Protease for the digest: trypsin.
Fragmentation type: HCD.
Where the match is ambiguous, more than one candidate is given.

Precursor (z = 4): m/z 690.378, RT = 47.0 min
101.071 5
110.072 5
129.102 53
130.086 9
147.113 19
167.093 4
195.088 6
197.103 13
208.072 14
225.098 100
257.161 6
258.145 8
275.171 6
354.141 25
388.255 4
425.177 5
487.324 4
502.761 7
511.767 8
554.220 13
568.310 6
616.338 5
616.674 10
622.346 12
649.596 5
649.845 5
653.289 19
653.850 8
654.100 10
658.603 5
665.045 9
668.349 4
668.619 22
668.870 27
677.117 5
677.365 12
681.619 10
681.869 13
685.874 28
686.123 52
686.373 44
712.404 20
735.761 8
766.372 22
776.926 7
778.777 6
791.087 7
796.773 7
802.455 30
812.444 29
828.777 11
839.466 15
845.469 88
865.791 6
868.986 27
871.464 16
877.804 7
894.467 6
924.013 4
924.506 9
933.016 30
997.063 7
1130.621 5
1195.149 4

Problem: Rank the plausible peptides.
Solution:
#1 SHEAEVLKQLAEKREHEKEVLQK (0.99)

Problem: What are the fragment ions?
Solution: 101.071 -> immonium Q, 110.072 -> immonium H, 129.102 -> y1-H2O, 130.086 -> y1-NH3, 147.113 -> y1, 197.103 -> a2, 225.098 -> b2, 257.161 -> y2-H2O, 258.145 -> y2-NH3, 275.171 -> y2, 354.141 -> b3, 388.255 -> y3, 425.177 -> b4, 487.324 -> y4, 502.761 -> b9-H2O²⁺, 511.767 -> b9²⁺, 554.220 -> b5, 568.310 -> b10²⁺, 622.346 -> y15³⁺, 653.289 -> b6, 665.045 -> y16³⁺, 668.349 -> b12²⁺, 668.619 -> y22⁴⁺, 668.870 -> y22⁴⁺ M+1, 685.874 -> precursor-H2O⁴⁺, 686.123 -> precursor-NH3⁴⁺, 686.373 -> precursor-NH3⁴⁺ M+1, 712.404 -> y11²⁺, 735.761 -> y18³⁺, 766.372 -> b7, 776.926 -> y12²⁺, 778.777 -> y19³⁺, 791.087 -> b20³⁺, 802.455 -> y20³⁺, 812.444 -> y13²⁺, 828.777 -> b21³⁺, 845.469 -> y21³⁺, 868.986 -> y14²⁺, 871.464 -> b22³⁺, 894.467 -> b8, 924.013 -> y15-H2O²⁺, 924.506 -> y15-NH3²⁺, 933.016 -> y15²⁺, 997.063 -> y16²⁺